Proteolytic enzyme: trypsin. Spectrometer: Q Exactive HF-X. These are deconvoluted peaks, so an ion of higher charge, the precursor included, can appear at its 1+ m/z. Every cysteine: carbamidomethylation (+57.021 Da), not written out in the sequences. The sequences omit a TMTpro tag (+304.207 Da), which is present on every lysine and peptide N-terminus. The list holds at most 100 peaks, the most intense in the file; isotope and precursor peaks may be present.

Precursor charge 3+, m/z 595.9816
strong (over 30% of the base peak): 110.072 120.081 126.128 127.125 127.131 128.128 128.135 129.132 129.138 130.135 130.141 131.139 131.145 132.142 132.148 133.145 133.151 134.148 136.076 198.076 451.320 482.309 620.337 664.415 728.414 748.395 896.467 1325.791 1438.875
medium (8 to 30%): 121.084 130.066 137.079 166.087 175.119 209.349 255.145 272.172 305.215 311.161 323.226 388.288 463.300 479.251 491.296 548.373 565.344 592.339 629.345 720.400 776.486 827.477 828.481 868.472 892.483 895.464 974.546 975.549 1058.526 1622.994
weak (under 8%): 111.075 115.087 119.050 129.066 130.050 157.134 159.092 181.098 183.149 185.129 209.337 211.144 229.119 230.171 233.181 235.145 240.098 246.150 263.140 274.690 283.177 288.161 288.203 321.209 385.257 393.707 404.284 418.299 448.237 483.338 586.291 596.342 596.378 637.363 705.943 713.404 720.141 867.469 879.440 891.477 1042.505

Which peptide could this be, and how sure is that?
WEQFYVM[+15.9949]PLPR
How sure: 0.99

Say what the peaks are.
120.08 -> imm(F), 121.08 -> imm(F) M+1, 126.13 -> tag reporter, 127.13 -> tag reporter, 127.13 -> tag reporter, 128.13 -> tag reporter, 128.14 -> tag reporter, 129.13 -> tag reporter, 129.14 -> tag reporter, 130.14 -> tag reporter, 130.14 -> tag reporter, 131.14 -> tag reporter, 131.15 -> tag reporter, 132.14 -> tag reporter, 132.15 -> tag reporter, 133.15 -> tag reporter, 133.15 -> tag reporter, 134.15 -> tag reporter, 136.08 -> imm(Y), 137.08 -> imm(Y) M+1, 159.09 -> imm(W), 175.12 -> y1, 183.15 -> internal-PL-CO, 211.14 -> internal-PL, 235.15 -> internal-YV-CO, 255.15 -> y2-NH3, 263.14 -> internal-YV, 272.17 -> y2, 305.22 -> whole tag, 385.26 -> y3, 463.30 -> a1, 482.31 -> y4, 491.30 -> b1, 565.34 -> y5-CH4SO, 592.34 -> a2, 620.34 -> b2, 629.35 -> y5, 664.42 -> y6-CH4SO, 720.40 -> a3, 728.41 -> y6, 748.40 -> b3, 827.48 -> y7-CH4SO, 867.47 -> a4, 868.47 -> a4 M+1, 891.48 -> y7, 895.46 -> b4, 974.55 -> y8-CH4SO, 1058.53 -> b5